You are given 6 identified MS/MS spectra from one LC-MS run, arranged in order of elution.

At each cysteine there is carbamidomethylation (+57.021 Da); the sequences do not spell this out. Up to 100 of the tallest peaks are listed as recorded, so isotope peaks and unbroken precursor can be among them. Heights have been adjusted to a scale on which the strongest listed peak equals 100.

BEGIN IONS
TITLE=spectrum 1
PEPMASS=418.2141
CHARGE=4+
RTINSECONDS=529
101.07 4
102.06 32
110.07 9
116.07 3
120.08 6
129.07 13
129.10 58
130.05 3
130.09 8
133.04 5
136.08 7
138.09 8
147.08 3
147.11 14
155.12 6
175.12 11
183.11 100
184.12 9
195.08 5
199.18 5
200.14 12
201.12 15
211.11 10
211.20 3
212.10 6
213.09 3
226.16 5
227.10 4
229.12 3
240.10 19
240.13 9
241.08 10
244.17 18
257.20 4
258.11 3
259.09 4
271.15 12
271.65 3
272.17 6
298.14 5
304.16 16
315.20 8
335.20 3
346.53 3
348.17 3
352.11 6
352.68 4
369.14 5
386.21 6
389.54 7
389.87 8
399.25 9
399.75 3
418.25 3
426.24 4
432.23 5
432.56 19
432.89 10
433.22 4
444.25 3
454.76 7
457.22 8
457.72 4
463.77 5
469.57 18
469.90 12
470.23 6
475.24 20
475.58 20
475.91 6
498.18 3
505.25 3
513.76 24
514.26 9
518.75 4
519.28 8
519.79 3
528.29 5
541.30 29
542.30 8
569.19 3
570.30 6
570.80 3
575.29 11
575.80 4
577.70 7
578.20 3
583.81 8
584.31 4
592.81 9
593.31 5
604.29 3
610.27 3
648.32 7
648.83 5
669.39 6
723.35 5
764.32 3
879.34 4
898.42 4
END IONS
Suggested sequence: EVEQEEEKKPEAPK, near certain, 99%
Modifications: none; Error: +4.0 ppm; Explained intensity: 37%; Backbone bonds with an ion: 11 of 13; Neutral mass: 1668.827 Da
Fragment annotation: 129.10 y1-18, 102.06 a1, 541.30 y5, 244.17 y2, 201.12 a2, 147.11 y1, 271.15 y5^2, 211.11 b2-18, 592.81 y10^2, 399.25 y7^2, 542.30 y5 M+1, 130.09 y1-17, 519.28 y9-18^2, 315.20 y3, 583.81 y10-18^2, 648.32 y11-17^2, 454.76 y8-18^2, 669.39 y6, 593.31 y10^2 M+1, 226.16 y2-18, 298.14 internal-PEA, 648.83 y11-17^2 M+1, 528.29 y9^2, 463.77 y8^2, 101.07 Imm-Q, 584.31 y10-18^2 M+1, 426.24 y4-18, 271.65 y5^2 M+1, 519.79 y9-18^2 M+1, 335.20 y6^2, 444.25 y4, 229.12 b2, 399.75 y7^2 M+1

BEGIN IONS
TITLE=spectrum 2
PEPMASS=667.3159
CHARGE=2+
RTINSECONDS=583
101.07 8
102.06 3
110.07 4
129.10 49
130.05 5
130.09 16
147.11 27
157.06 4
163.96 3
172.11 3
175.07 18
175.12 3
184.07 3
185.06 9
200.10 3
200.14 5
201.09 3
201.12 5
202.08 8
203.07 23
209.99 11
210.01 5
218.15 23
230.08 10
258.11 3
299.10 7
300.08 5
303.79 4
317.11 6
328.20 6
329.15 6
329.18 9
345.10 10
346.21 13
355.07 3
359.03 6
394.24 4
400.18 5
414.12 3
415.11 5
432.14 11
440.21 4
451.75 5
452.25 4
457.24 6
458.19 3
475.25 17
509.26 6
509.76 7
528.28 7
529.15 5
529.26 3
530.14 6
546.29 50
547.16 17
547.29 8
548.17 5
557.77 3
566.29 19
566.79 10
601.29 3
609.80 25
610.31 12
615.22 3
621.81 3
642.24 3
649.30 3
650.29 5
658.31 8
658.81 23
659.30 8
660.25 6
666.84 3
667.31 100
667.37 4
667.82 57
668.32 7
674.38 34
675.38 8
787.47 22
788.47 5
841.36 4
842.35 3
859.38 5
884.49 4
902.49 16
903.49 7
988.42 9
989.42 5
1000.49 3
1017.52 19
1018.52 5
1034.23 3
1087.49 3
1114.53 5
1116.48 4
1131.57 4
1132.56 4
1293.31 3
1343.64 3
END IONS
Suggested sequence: DSNDDLKAEQAK, near certain, 99%
Modifications: none; Error: +1.1 ppm; Explained intensity: 91%; Backbone bonds with an ion: 11 of 11; Neutral mass: 1332.617 Da
Fragment annotation: 667.31 prec^2, 667.82 prec^2 M+1, 546.29 y5, 129.10 y1-18, 674.38 y6, 147.11 y1, 609.80 y11^2, 658.81 prec-17^2, 203.07 b2, 218.15 y2, 787.47 y7, 1017.52 y9, 566.29 y10^2, 175.07 a2, 475.25 y4, 547.16 b5, 902.49 y8, 130.09 y1-17, 346.21 y3, 610.31 y11^2 M+1, 432.14 b4, 230.08 internal-ND, 566.79 y10^2 M+1, 345.10 internal-NDD, 329.18 y3-17, 988.42 b9, 185.06 b2-18, 658.31 prec-18^2, 202.08 internal-SN, 675.38 y6 M+1, 547.29 y5 M+1, 101.07 Imm-Q, 903.49 y8 M+1, 668.32 prec^2 M+2, 299.10 b3-18, 528.28 y5-18, 509.76 y9^2 M+1, 509.26 y9^2, 329.15 internal-AEQ, 457.24 y4-18, 317.11 b3, 530.14 b5-17, 660.25 b6, 328.20 y3-18, 200.14 y2-18, 788.47 y7 M+1, 415.11 b4-17, 300.08 b3-17, 451.75 y8^2, 201.12 y2-17, 548.17 b5 M+1, 1018.52 y9 M+1, 989.42 b9 M+1, 400.18 internal-AEQA, 529.15 b5-18, 859.38 b8, 1114.53 y10-17, 394.24 y7^2, 452.25 y8^2 M+1, 884.49 y8-18, 1131.57 y10, 841.36 b8-18, 1132.56 y10 M+1, 1116.48 b10, 557.77 y10-17^2, 842.35 b8-17, 1000.49 y9-17, 414.12 b4-18, 601.29 y11-17^2, 529.26 y5-17, 184.07 internal-SN-18, 458.19 internal-NDDL, 201.09 internal-AE, 102.06 Imm-E, 642.24 b6-18, 258.11 internal-EQ, 172.11 internal-QA-28, 200.10 internal-QA

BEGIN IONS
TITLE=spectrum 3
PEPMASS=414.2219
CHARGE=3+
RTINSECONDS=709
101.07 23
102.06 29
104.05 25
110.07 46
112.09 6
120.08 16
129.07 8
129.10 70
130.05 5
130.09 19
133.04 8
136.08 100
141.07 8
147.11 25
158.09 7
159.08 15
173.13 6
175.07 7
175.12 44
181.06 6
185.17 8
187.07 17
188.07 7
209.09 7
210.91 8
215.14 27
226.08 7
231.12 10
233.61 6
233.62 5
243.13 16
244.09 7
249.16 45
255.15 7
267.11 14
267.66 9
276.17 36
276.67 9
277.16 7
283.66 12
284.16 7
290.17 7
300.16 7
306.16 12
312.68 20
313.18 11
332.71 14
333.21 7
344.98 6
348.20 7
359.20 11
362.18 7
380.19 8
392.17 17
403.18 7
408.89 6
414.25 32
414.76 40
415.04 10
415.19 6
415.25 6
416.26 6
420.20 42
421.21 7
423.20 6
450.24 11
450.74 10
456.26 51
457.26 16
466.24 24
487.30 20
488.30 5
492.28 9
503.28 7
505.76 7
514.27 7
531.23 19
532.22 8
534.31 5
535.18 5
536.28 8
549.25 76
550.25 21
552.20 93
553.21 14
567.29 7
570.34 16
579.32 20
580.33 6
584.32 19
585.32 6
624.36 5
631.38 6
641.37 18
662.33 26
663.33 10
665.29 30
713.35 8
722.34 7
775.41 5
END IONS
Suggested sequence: AKHEIIENMR, near certain, 99%
Modifications: none; Error: +3.6 ppm; Explained intensity: 28%; Backbone bonds with an ion: 6 of 9; Neutral mass: 1239.644 Da
Fragment annotation: 549.25 y4, 110.07 Imm-H, 175.12 y1, 420.20 y3, 102.06 Imm-E, 662.33 y5, 104.05 Imm-M, 466.24 b4, 550.25 y4 M+1, 579.32 b5, 531.23 y4-18, 306.16 y2, 663.33 y5 M+1, 380.19 internal-HEI, 532.22 y4-17, 158.09 y1-17, 290.17 b5^2, 421.21 y3 M+1, 362.18 internal-HEI-18, 403.18 y3-17, 112.09 Imm-R-17, 580.33 b5 M+1, 775.41 y6, 233.62 b4^2

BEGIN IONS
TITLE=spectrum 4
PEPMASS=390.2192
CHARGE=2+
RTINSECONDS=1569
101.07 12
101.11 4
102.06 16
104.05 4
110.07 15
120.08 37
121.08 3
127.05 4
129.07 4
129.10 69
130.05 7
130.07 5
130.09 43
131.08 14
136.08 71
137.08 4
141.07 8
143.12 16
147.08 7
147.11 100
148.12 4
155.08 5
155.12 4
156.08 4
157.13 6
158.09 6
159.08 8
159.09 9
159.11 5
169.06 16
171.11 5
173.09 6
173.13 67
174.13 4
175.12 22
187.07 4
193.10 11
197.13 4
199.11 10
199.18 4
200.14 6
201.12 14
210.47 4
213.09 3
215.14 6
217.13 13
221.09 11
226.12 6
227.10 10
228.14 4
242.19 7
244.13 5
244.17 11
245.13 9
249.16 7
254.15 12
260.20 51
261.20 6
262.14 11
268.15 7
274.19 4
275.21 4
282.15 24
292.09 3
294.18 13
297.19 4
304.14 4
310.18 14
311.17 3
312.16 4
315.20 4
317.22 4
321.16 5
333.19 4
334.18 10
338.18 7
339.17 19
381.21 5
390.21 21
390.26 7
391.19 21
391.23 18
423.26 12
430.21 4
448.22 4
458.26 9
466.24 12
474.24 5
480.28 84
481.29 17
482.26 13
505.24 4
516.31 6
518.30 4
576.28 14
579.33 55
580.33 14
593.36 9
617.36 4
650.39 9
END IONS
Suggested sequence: EGLGYIK, near certain, 99%
Modifications: none; Error: +1.7 ppm; Explained intensity: 45%; Backbone bonds with an ion: 6 of 6; Neutral mass: 778.424 Da
Fragment annotation: 147.11 y1, 480.28 y4, 136.08 Imm-Y, 129.10 y1-18, 260.20 y2, 130.09 y1-17, 282.15 b3-18, 339.17 b4-18, 481.29 y4 M+1, 169.06 b2-18, 102.06 a1, 423.26 y3, 334.18 internal-LGY, 593.36 y5, 650.39 y6, 159.08 a2, 242.19 y2-18, 261.20 y2 M+1, 381.21 prec-18^2, 137.08 Imm-Y M+1, 297.19 y5^2, 228.14 internal-GLG, 101.11 Imm-K, 187.07 b2, 148.12 y1 M+1

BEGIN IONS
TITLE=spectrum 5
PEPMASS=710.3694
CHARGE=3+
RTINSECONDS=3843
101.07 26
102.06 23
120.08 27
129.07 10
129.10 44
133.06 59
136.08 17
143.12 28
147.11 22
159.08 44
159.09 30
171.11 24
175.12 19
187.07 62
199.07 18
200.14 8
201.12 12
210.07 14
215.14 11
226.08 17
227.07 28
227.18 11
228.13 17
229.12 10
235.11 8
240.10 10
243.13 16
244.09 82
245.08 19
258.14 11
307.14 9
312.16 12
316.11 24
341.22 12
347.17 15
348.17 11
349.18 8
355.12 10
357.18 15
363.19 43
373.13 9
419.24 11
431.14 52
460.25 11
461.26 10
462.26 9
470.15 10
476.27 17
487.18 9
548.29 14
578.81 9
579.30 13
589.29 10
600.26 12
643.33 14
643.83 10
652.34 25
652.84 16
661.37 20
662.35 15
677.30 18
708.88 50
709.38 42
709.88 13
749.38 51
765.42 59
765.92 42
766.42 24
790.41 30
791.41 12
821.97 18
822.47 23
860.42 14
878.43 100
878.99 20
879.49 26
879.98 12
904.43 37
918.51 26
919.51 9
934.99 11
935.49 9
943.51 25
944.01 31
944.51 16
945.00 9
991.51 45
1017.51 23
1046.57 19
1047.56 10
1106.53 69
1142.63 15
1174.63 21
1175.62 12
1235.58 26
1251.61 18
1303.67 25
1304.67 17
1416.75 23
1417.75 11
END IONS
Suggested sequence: DQENLLLEQQKELEMLR, near certain, 99%
Modifications: none; Error: +1.4 ppm; Explained intensity: 42%; Backbone bonds with an ion: 14 of 16; Neutral mass: 2128.086 Da
Fragment annotation: 244.09 b2, 765.42 y12^2, 765.92 y12^2 M+1, 944.01 y15^2 M+1, 790.41 y6, 227.07 b2-17, 879.49 y14^2 M+1, 101.07 Imm-Q, 918.51 y7, 652.34 y10^2, 943.51 y15^2, 1303.67 y10, 766.42 y12^2 M+2, 1416.75 y11, 102.06 Imm-E, 822.47 y13^2 M+1, 1174.63 y9, 661.37 y5, 878.99 y14^2, 1046.57 y8, 175.12 y1, 821.97 y13^2, 226.08 b2-18, 1304.67 y10 M+1, 944.51 y15^2 M+2, 652.84 y10^2 M+1, 357.18 internal-ENL, 548.29 y4, 643.33 y10-18^2, 579.30 y9-17^2, 341.22 internal-NLL, 791.41 y6 M+1, 879.98 y14^2 M+2, 600.26 b5, 1175.62 y9 M+1, 1417.75 y11 M+1, 934.99 y15-17^2, 419.24 y3, 643.83 y10-18^2 M+1, 355.12 b3-18, 1047.56 y8 M+1, 470.15 b4-17, 373.13 b3, 919.51 y7 M+1, 487.18 b4, 935.49 y15-17^2 M+1, 578.81 y9-18^2
Looks chimeric with: DAEDIESWISEK, charge 2, m/z 711.33; its peaks: 147.11 y1, 187.07 b2, 316.11 b3, 363.19 y3, 431.14 b4, 476.27 y4, 662.35 y5, 749.38 y6, 878.43 y7, 991.51 y8, 1106.53 y9, 1235.58 y10

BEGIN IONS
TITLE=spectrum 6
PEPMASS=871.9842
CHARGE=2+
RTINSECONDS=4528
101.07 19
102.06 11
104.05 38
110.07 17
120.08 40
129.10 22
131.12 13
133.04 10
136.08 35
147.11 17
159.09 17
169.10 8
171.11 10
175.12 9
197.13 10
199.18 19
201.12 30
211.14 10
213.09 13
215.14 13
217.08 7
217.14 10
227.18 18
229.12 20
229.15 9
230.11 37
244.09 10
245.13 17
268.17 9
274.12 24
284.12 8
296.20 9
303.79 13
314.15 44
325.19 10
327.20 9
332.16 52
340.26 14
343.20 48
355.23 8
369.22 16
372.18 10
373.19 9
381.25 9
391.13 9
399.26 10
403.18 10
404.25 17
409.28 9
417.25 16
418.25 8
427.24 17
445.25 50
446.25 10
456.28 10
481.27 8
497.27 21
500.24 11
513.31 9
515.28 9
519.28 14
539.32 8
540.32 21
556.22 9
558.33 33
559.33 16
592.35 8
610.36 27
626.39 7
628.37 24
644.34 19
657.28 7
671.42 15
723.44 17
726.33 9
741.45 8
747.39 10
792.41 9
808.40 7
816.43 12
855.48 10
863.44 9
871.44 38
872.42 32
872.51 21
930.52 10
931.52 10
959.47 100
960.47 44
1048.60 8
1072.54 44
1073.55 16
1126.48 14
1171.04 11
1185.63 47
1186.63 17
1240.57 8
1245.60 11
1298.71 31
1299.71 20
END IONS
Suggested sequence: ISMIILLPDEVDGLSK, near certain, 99%
Modifications: none; Error: +0.2 ppm; Explained intensity: 44%; Backbone bonds with an ion: 10 of 15; Neutral mass: 1741.954 Da
Fragment annotation: 959.47 y9, 332.16 b3, 445.25 b4, 1185.63 y11, 960.47 y9 M+1, 314.15 b3-18, 1072.54 y10, 104.05 Imm-M, 558.33 b5, 1298.71 y12, 201.12 b2, 129.10 y1-18, 540.32 b5-18, 1299.71 y12 M+1, 427.24 b4-18, 404.25 y4, 1186.63 y11 M+1, 147.11 y1, 1073.55 y10 M+1, 559.33 b5 M+1, 417.25 a4, 671.42 b6, 340.26 internal-IIL, 519.28 y5, 102.06 Imm-E, 747.39 y7, 446.25 b4 M+1, 556.22 internal-PDEVD, 418.25 a4 M+1

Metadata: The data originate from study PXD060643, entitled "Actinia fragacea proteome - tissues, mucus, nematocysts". Source species: Actinia fragacea. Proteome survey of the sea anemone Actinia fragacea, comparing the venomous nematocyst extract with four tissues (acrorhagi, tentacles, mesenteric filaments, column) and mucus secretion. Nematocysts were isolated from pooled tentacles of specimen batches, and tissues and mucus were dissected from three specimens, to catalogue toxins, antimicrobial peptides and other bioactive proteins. Recorded for this sample: extract: SDT buffer protein extract, trypsin digest. Digestion: trypsin. Mass spectrometer: Q Exactive HF. Fragmentation method: HCD.